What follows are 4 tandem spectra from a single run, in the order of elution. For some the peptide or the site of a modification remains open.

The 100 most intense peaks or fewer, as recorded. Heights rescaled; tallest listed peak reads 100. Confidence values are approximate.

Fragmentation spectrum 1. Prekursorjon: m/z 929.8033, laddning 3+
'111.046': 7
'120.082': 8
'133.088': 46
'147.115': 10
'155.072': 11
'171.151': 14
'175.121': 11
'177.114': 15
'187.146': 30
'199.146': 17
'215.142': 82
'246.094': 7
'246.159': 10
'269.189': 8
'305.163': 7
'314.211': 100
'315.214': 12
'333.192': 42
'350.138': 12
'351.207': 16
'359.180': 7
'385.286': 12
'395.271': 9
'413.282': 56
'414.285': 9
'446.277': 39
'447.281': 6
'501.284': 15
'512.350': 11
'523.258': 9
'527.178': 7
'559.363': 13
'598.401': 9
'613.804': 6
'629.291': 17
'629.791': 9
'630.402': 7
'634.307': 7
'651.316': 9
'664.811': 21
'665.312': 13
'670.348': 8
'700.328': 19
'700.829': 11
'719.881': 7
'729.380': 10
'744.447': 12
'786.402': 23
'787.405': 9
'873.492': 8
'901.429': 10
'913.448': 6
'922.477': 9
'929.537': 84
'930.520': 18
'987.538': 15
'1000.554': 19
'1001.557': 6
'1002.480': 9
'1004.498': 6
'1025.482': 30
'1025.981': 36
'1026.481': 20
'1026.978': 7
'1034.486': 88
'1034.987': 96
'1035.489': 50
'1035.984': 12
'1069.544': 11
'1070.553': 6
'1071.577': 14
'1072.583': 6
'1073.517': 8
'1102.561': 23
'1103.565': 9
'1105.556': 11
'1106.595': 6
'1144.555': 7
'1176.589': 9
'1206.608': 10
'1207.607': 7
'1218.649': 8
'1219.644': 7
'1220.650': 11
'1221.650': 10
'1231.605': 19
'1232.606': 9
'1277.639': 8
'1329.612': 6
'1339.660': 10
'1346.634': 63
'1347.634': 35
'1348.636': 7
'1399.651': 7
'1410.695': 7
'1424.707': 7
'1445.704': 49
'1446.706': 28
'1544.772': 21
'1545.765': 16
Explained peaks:
* 147.115 = y_1
* 598.401 = y_6
* 1000.554 = y_10
* 1071.577 = y_11
* 1218.649 = y_12
* 1004.498 = y_20(2+)
* 629.291 = b_11(2+)
* 664.811 = b_12(2+)
* 1399.651 = b_13
* 700.328 = b_13(2+)
* 413.282 = y_4-NH3
* 120.082 = immonium F
* 414.285 = y_4-NH3 isotope
* 629.791 = b_11(2+) isotope
* 665.312 = b_12(2+) isotope
* 700.829 = b_13(2+) isotope
* 1001.557 = y_10 isotope
* 1072.583 = y_11 isotope
* 1219.644 = y_12 isotope
* 1220.650 = y_12 2nd isotope
* 1221.650 = y_12 3rd isotope
Best hit: AVLEMVHQSM[+15.9949]DAAVAFAN[+0.9840]GETPAIAVK (medium, 65%) or AVLEM[+15.9949]VHQSMDAAVAFAN[+0.9840]GETPAIAVK (very low, 25%)
Positional isomers that this scan does not fully resolve.

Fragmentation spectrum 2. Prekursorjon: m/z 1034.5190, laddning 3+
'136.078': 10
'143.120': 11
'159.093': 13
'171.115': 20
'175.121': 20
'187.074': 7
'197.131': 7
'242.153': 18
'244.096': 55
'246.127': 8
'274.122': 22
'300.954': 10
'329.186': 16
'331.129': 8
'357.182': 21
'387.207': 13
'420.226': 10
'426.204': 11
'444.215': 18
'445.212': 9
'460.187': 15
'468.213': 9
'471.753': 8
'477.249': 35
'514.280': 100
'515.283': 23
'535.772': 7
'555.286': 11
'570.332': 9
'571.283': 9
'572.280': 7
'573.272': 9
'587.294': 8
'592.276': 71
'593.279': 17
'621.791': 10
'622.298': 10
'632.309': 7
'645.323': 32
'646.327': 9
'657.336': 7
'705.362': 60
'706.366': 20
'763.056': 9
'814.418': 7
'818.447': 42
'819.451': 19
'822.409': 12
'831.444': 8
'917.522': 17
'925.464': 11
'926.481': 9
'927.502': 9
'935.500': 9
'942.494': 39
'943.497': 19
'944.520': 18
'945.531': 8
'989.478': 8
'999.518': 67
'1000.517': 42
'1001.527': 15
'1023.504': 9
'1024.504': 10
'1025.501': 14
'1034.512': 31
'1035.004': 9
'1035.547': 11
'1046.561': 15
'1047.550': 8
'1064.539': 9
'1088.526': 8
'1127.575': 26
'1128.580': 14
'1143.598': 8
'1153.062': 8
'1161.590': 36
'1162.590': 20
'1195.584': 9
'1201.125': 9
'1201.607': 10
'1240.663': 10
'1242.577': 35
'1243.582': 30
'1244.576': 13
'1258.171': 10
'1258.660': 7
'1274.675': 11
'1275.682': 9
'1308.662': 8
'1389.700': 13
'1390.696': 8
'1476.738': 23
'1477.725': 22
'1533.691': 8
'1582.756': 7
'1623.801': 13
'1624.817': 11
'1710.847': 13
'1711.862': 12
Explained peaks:
* 175.121 = y_1
* 1242.577 = y_10
* 621.791 = y_10(2+)
* 1533.691 = y_12
* 171.115 = b_2
* 242.153 = b_3
* 143.120 = a_2
* 136.078 = immonium Y
* 622.298 = y_10(2+) isotope
* 1243.582 = y_10 isotope
* 1244.576 = y_10 2nd isotope
Best hit: AVAPENTLPAFEAALAYQPDMLEMDVHR as its M+2 isotope (low, 55%)

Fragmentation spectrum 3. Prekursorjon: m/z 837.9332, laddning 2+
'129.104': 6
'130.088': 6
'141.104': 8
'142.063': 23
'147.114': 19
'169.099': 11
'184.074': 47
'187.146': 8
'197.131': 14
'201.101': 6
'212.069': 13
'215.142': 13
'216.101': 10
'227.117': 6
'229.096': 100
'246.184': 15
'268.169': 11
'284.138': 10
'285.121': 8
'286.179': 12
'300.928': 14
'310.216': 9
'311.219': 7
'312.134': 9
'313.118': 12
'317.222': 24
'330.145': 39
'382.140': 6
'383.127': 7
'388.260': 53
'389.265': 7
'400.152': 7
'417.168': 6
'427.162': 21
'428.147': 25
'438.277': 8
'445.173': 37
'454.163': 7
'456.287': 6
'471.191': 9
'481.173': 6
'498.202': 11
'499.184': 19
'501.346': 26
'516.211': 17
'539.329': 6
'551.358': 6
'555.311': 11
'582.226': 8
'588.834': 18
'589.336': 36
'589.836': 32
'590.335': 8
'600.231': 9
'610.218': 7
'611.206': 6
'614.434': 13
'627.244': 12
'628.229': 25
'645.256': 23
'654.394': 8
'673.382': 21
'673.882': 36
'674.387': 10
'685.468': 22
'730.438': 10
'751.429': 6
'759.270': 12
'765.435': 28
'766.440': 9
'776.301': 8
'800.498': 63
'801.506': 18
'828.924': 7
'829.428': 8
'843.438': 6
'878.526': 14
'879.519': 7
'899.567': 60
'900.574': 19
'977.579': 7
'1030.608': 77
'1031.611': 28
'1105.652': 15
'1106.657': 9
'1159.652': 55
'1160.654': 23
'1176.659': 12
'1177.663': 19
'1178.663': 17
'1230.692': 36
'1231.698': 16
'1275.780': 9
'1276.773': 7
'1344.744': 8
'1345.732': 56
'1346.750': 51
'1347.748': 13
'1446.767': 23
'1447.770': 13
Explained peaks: nothing assigned
Best hit: unassigned

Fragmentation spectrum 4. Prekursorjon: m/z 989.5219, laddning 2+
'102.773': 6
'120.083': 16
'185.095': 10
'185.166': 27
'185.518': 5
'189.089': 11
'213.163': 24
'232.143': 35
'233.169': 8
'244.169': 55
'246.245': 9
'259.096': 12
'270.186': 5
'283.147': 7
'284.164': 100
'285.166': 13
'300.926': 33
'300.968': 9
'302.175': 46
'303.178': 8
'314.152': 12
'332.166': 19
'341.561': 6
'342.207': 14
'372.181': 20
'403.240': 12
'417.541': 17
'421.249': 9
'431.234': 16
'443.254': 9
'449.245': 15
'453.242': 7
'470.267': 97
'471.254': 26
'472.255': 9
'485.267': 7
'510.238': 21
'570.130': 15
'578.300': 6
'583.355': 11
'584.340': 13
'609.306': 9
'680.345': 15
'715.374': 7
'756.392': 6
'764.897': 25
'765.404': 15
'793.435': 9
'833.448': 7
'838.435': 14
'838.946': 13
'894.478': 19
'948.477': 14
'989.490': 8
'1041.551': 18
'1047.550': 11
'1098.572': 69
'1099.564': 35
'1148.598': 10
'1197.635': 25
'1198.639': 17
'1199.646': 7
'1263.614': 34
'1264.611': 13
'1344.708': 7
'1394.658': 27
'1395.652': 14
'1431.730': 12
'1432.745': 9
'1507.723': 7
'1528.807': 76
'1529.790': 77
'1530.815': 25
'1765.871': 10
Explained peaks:
* 232.143 = y_2
* 510.238 = y_4
* 609.306 = y_5
* 680.345 = y_6
* 793.435 = y_7
* 894.478 = y_8
* 1041.551 = y_9
* 1098.572 = y_10
* 1197.635 = y_11
* 1344.708 = y_12
* 1431.730 = y_13
* 1528.807 = y_14
* 764.897 = y_14(2+)
* 838.435 = y_15(2+)
* 189.089 = b_2
* 302.175 = b_3
* 449.245 = b_4
* 756.392 = y_14-NH3(2+)
* 284.164 = b_3-H2O
* 431.234 = b_4-H2O
* 421.249 = a_4
* 185.095 = internal PS
* 314.152 = internal FPS-H2O
* 332.166 = internal FPS
* 120.083 = immonium F
* 285.166 = b_3-H2O isotope
* 303.178 = b_3 isotope
* 765.404 = y_14(2+) isotope
* 1198.639 = y_11 isotope
* 1199.646 = y_11 2nd isotope
* 1432.745 = y_13 isotope
Best hit: STIFPSFVGFTIAVYDGR as its M+1 isotope (high, 99%)
PTMs: none
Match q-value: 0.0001
Order taken from the database: S1-T2, Y15-D16, G17-R18

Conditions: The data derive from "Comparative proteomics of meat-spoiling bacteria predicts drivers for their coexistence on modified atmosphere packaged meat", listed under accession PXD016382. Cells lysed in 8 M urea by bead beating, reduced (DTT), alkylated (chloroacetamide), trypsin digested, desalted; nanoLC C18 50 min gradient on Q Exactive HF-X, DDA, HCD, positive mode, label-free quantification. The sample: material: bacterial cells; medium: meat simulation medium; time: exponential growth phase. Digest: trypsin. Fragmentation by HCD; spectra measured on Q Exactive HF-X.